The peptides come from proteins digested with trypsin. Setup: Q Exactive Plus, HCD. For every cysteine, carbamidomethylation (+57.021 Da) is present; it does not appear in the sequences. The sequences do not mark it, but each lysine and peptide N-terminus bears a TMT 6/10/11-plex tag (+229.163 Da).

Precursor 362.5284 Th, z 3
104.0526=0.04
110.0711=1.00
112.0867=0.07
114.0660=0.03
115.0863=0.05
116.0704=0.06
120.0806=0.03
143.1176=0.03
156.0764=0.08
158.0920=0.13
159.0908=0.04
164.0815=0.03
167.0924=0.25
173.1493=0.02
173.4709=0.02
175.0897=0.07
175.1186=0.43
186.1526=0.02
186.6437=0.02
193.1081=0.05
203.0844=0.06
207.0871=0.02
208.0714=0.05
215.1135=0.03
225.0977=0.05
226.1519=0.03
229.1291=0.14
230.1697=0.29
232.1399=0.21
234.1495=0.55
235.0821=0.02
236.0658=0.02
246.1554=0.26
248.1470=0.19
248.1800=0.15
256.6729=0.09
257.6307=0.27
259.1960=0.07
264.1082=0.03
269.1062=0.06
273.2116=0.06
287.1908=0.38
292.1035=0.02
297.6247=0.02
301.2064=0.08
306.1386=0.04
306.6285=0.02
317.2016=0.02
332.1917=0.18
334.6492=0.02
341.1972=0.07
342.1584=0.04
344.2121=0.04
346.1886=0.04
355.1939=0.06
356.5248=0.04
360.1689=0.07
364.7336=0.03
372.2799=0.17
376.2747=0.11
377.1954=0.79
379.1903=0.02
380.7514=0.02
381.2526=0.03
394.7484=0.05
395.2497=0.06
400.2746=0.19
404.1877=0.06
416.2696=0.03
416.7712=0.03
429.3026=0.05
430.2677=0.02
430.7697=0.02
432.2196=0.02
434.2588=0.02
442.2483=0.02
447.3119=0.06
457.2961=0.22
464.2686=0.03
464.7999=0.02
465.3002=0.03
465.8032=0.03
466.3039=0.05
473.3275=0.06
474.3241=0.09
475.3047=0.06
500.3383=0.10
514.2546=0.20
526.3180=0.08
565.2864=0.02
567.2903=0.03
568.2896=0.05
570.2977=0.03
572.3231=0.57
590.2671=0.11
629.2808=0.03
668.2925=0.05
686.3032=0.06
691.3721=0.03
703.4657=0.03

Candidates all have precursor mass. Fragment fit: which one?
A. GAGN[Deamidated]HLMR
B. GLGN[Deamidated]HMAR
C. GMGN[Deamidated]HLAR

It's B: GLGN[Deamidated]HMAR.

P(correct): 99%
Matched peaks: 104.0526: immonium M; 110.0711: immonium H; 112.0867: immonium R-NH3; 158.0920: y1-NH3; 175.0897: MA-CO internal; 175.1186: y1; 203.0844: MA internal; 229.1291: y2-NH3; 230.1697: tag ion; 246.1554: y2; 257.6307: y4++; 259.1960: a1; 269.1062: HM internal; 287.1908: b1; 306.6285: y5-NH3++; 346.1886: b5-H2O++; 355.1939: b5++; 356.5248: prec-H2O+++; 360.1689: y3-NH3; 372.2799: a2; 377.1954: y3; 400.2746: b2; 429.3026: a3; 457.2961: b3; 514.2546: y4; 572.3231: b4; 629.2808: y5; 686.3032: y6; 691.3721: b5-H2O